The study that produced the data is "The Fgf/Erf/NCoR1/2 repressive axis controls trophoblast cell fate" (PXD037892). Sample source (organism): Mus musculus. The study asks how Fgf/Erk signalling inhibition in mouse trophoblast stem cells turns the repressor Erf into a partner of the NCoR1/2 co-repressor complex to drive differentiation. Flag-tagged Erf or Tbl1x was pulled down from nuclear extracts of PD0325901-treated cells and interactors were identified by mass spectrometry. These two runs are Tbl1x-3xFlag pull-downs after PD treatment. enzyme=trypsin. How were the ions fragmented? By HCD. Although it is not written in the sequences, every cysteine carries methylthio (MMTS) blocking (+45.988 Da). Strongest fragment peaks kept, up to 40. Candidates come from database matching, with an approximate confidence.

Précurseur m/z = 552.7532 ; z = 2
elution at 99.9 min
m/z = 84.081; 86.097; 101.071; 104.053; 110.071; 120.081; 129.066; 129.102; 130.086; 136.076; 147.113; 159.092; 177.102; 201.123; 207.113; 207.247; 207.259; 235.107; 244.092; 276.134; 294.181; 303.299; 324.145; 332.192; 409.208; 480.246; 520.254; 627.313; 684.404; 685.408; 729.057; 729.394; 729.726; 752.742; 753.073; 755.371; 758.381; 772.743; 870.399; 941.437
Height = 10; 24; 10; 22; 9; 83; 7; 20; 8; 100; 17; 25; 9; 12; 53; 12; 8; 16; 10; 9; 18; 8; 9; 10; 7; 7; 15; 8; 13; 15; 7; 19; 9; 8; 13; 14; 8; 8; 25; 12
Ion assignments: Imm-Y 136.076, Imm-F 120.081, a2 207.113, y8 870.399, y1-H2O 129.102, y2 294.181, y1 147.113, b2 235.107, y7 755.371, y9 941.437, internal ADG 244.092, internal GA-CO 101.071, Imm-K-NH3 84.081, internal GAF 276.134, y1-NH3 130.086, y5 627.313, internal GA 129.066, y4 480.246, y3 409.208
Peptide candidates:
#1 YADGAFADFK [99%]
Mods: none; Chemical formula: C52H69N11O16; Calculated monoisotopic mass: 1103.4924 Da; Mass error: -0.5 ppm; Matched intensity: 62%; Neutral mass: 1103.492 Da